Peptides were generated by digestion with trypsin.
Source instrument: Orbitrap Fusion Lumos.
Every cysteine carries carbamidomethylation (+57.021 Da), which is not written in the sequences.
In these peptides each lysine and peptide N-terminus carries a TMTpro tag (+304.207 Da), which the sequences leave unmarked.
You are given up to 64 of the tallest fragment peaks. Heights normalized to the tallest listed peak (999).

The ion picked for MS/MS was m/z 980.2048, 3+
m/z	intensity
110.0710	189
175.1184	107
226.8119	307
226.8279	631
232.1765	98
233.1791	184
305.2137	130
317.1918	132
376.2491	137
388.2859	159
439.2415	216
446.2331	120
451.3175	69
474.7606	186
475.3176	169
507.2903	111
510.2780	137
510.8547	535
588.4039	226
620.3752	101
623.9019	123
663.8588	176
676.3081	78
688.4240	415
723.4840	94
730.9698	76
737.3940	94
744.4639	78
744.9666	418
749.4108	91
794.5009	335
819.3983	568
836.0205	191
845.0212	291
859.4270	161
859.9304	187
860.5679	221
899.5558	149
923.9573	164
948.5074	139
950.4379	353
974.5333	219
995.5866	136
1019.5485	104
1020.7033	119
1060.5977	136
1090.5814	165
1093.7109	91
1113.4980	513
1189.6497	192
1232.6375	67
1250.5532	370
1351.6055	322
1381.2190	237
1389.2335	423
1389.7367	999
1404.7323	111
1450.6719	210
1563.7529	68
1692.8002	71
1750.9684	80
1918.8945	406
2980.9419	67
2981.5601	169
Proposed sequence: GLLKPEEIVTHYMPFEEAAR
How sure: almost certain
Calculated mass: 2937.5919 Da; Precursor mass error: +0.2 ppm; Intensity explained: 51%; Precursor neutral mass: 2937.593 Da; Residues the ladder does not order: G1-L2, P5-E6, P14-E16
Peak assignments:
y7	819.3983
b4(2+)	510.8547
y9	1113.4980
b8(2+)	744.9666
b7(2+)	688.4240
y16	1918.8945
y10	1250.5532
y8	950.4379
b9(2+)	794.5009
y11	1351.6055
b10(2+)	845.0212
b3	588.4039
precursor-NH3(3+)	974.5333
y12	1450.6719
b10-H2O(2+)	836.0205
Imm-H	110.0710
b2	475.3176
b13(2+)	1060.5977
y3	317.1918
cleaved tag	305.2137
b6(2+)	623.9019
y4	446.2331
b4	1020.7033
y1	175.1184
y11(2+)	676.3081
y14	1692.8002
y13	1563.7529
y18(2+)	1232.6375